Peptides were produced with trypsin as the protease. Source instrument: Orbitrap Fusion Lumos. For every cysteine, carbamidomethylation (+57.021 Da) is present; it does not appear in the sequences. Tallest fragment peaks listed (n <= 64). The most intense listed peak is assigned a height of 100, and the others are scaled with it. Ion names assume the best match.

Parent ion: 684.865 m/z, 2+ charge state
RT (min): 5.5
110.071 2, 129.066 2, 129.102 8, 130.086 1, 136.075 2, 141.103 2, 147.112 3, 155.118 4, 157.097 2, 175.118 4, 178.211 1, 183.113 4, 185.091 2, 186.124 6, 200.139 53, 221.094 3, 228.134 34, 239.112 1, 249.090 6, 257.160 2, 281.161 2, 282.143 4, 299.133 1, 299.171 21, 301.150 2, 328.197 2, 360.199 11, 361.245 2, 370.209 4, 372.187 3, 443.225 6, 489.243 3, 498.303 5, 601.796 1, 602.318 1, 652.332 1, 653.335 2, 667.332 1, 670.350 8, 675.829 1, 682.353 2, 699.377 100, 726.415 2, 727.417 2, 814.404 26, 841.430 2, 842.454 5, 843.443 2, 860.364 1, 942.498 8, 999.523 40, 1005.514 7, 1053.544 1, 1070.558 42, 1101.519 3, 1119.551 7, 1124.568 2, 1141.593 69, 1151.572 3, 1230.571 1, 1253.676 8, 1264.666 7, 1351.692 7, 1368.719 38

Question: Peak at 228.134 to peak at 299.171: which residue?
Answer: Subtraction gives 71.037, which matches the residue mass of alanine (A) (71.037).

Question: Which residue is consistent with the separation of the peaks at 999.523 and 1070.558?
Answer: That is a gap of 71.035, so it matches alanine (A) (residue mass 71.037).

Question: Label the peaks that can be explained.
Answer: 175.118 (y1 +R) | 360.199 (y3 +GQ) | 489.243 (y4 +E) | 699.377 (y6 +PL) | 814.404 (y7 +D) | 942.498 (y8 +K) | 999.523 (y9 +G) | 1070.558 (y10 +A) | 1141.593 (y11 +A) | 228.134 (b2 +NI) | 299.171 (b3 +A) | 370.209 (b4 +A) | 670.350 (b7 +GKD) | 682.353 (y6-NH3) | 1124.568 (y11-NH3) | 281.161 (b3-H2O) | 282.143 (b3-NH3) | 200.139 (a2) | 1368.719 (prec) | 129.066 (internal-AG) | 186.124 (internal-GK) | 257.160 (internal-AGK) | 301.150 (internal-GKD) | 328.197 (internal-AAGK) | 372.187 (internal-AGKD)

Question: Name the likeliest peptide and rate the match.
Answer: NIAAGKDPLEGQR [0.99]

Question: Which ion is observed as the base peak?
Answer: m/z 699.377 is assigned as y6, that is, the last 6 residues (PLEGQR), charge 1+.

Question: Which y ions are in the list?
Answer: y1, y3, y4, y6, y7, y8, y9, y10 and y11.